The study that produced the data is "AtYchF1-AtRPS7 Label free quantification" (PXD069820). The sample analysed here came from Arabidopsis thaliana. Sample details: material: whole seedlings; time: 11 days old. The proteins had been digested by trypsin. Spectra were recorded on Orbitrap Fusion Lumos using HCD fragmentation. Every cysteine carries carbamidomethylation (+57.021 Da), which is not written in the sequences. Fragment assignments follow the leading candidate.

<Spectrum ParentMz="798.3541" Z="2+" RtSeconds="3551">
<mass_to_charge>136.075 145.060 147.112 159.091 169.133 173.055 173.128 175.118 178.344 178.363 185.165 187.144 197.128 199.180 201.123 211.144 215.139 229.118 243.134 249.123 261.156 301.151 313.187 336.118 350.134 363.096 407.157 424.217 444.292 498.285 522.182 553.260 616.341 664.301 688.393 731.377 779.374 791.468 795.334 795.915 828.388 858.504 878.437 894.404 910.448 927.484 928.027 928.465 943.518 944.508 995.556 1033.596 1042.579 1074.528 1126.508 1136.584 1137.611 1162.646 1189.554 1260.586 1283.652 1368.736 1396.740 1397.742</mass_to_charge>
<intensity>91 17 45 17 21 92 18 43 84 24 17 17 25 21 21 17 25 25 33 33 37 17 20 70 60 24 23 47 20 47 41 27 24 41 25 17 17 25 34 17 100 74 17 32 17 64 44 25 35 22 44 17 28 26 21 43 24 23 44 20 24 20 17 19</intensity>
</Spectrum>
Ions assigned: y1 147.112; y3 261.156; y4 424.217; y5 553.260; y7 828.388; y9 1074.528; y10 1189.554; y11 1260.586; b1 173.055; b2 336.118; b3 407.157; b4 522.182; a1 145.060; YAD internal 350.134; Y immonium 136.075
Possible peptides:
- (carb)-EYADFVFQEYGGK 0.90
PTMs: carbamylation on the N-terminus
Chemical formula: C74H98N16O24
Monoisotopic mass: 1594.6940 Da
Precursor error: -0.2 ppm
Matched intensity: 35%
Backbone bonds with an ion: 9 of 12
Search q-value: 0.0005
Measured neutral mass: 1594.694 Da
Residues whose order the peaks leave open: F5-V6, F7-Q8